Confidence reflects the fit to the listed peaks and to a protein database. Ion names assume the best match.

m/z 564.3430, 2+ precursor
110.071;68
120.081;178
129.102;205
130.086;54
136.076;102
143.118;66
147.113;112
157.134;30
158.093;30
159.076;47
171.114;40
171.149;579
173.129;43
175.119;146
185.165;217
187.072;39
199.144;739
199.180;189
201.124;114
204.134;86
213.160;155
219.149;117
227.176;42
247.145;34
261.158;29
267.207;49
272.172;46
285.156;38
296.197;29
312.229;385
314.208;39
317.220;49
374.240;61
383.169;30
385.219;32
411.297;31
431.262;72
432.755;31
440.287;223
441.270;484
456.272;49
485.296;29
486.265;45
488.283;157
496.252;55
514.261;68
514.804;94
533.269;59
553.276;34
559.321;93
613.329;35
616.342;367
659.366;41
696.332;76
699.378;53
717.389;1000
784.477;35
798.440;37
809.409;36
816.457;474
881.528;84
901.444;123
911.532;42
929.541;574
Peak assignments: 147.113 y1 | 204.134 y2 | 317.220 y3 | 374.240 y4 | 431.262 y5 | 488.283 y6 | 559.321 y7 | 616.342 y8 | 717.389 y9 | 816.457 y10 | 929.541 y11 | 514.804 y12++ | 199.144 b2 | 312.229 b3 | 411.297 b4 | 129.102 y1-H2O | 130.086 y1-NH3 | 699.378 y9-H2O | 798.440 y10-H2O | 911.532 y11-H2O | 456.272 y11-H2O++ | 171.149 a2 | 143.118 internal GL-CO | 159.076 internal TG | 171.114 internal GL | 173.129 internal VT-CO | 185.165 internal VL-CO | 201.124 internal VT | 213.160 internal VL | 285.156 internal GGGL | 296.197 internal LVT-H2O | 314.208 internal LVT
Ranking:
#1 VVLVTGAGGGLGK (very strong, 99%)
Molecular formula: C50H90N14O15
Calculated monoisotopic mass: 1126.6710 Da
Error: +0.4 ppm
Cleavages seen: 12 of 12
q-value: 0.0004
Precursor neutral mass: 1126.671 Da

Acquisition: Peptides were generated by digestion with trypsin. MS used: Orbitrap Fusion Lumos.